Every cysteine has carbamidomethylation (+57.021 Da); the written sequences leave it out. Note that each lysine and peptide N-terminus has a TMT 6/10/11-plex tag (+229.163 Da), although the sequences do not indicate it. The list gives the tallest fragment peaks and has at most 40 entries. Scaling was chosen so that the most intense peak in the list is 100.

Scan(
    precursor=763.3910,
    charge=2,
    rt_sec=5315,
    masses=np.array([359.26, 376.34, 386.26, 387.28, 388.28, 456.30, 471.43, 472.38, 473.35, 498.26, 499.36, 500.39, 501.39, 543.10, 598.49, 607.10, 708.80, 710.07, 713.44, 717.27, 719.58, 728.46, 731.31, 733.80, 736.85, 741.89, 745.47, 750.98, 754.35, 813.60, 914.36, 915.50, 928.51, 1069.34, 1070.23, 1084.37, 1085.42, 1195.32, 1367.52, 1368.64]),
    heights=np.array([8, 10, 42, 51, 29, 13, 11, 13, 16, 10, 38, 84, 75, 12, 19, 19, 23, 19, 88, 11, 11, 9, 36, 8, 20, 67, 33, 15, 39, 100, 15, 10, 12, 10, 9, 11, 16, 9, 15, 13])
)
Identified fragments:
m/z 813.60: y6
m/z 713.44: b5
m/z 754.35: precursor-H2O²⁺
m/z 598.49: b4
m/z 928.51: y7
Top candidate: TGPLN(deam)FVTCMR
How sure: less likely
Close rivals: none

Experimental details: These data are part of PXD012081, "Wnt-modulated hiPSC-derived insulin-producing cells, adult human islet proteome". The biological source of the sample is Homo sapiens. The sample: run type: fraction series; material: hiPSC-derived pancreatic endocrine cells and adult pancreatic islets (mixed in TMT pool); extract: basic pH reversed-phase peptide fraction. Proteins were cut into peptides with trypsin. The instrument was Orbitrap Fusion, and the fragmentation method was CID. Fragments were measured at unit resolution, so match them within 0.5 m/z.